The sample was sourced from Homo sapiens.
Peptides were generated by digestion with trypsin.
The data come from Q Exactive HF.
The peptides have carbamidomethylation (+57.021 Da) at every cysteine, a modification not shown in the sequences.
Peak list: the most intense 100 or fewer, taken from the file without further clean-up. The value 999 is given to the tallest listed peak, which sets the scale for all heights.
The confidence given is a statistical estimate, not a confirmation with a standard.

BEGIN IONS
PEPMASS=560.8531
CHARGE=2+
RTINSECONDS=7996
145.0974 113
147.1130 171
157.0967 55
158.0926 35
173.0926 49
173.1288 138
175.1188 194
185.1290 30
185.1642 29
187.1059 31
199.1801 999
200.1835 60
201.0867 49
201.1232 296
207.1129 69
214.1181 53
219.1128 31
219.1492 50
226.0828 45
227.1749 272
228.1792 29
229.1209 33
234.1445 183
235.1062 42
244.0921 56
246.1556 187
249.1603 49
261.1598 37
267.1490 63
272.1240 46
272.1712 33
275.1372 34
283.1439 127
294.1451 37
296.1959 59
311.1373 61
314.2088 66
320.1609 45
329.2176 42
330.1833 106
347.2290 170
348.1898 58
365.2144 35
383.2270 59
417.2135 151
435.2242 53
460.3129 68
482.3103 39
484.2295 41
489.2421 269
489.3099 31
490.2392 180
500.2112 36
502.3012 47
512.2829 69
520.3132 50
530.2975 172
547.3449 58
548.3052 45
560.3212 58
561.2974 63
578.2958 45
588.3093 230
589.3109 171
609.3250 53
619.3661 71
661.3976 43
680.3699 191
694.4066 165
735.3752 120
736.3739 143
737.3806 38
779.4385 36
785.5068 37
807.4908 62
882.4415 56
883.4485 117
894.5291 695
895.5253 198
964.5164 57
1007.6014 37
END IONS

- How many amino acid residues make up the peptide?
  Number of residues: 10.

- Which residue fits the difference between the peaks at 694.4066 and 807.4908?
  The match is leucine or isoleucine (L/I): gap 113.0842, residue mass 113.0841.

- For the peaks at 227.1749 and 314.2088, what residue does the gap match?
  Subtraction gives 87.0339, which matches the residue mass of serine (S) (87.0320).

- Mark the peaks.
  y1: 147.1130
y2: 234.1445
y3: 347.2290
y4: 460.3129
y5: 547.3449
y6: 694.4066
y7: 807.4908
y8: 894.5291
b2: 227.1749
b3: 314.2088
b6: 661.3976
y3-H2O: 329.2176
b3-H2O: 296.1959
a2: 199.1801
internal SLF-H2O: 330.1833
internal SLF: 348.1898
internal SLFS: 435.2242
a2 iso1: 200.1835
b2 iso1: 228.1792
y8 iso1: 895.5253

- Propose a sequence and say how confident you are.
  IISLFSLLSK 0.99

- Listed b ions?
  b2, b3 and b6.

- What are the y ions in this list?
  y1, y2, y3, y4, y5, y6, y7 and y8.